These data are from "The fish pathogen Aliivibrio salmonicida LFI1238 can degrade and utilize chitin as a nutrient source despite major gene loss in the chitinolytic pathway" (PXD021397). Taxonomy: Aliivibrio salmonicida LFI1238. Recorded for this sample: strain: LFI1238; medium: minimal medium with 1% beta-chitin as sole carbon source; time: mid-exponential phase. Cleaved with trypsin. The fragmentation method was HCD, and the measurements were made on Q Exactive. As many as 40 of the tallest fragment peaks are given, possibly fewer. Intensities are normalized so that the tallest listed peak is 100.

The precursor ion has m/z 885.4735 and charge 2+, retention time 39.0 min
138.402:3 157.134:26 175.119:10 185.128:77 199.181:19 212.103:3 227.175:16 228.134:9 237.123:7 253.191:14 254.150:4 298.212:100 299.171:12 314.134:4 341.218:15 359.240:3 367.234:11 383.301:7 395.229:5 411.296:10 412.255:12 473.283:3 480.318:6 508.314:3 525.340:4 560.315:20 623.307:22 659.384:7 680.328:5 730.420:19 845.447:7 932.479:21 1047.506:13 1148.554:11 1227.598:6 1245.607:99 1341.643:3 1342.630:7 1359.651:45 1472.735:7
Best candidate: AILINPTDSDAVSNAIR (99%)
PTMs: none
Elemental formula: C75H128N22O27
Theoretical neutral mass: 1768.9319 Da
Precursor error: +0.3 ppm
Intensity explained: 91%
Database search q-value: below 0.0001
Source protein: Autoinducer 2-binding periplasmic protein LuxP (rbsB, B6EKG9)
Location: 83-99
Protein's organism: Aliivibrio salmonicida
Measured neutral mass: 1768.932 Da
Fragment matches:
138.402 3 ?
157.134 26 a2
175.119 10 y1
185.128 77 b2
199.181 19 int. IL-CO
212.103 3 int. NP
227.175 16 int. IL
228.134 9 int. IN
237.123 7 ?
253.191 14 ?
254.150 4 ?
298.212 100 b3
299.171 12 int. NAI
314.134 4 int. PTD
341.218 15 int. LIN
359.240 3 y3
367.234 11 ?
383.301 7 a4
395.229 5 ?
411.296 10 b4
412.255 12 ?
473.283 3 y4
480.318 6 ?
508.314 3 b5-NH3
525.340 4 b5
560.315 20 y5
623.307 22 y12^2
659.384 7 y6
680.328 5 y13^2
730.420 19 y7
845.447 7 y8
932.479 21 y9
1047.506 13 y10
1148.554 11 y11
1227.598 6 y12-H2O
1245.607 99 y12
1341.643 3 y13-H2O
1342.630 7 y13-NH3
1359.651 45 y13
1472.735 7 y14